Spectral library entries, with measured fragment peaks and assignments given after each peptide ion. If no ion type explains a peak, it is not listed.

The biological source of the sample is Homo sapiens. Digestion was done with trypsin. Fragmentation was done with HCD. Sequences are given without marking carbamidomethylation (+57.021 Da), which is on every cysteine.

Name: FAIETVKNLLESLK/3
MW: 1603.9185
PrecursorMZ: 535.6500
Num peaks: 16
120.081 999 imm(F)
129.103 220 y1-18
130.086 48 y1-17
147.112 77 y1
191.117 442 a2
219.112 367 b2
347.229 100 y3
572.850 85 y10^2
589.354 83 y5
628.365 100 y11-18^2
637.370 394 y11^2
693.915 264 y12^2
729.431 340 y13^2
816.480 224 y7
944.571 126 y8
1144.683 77 y10
Certainty: 0.90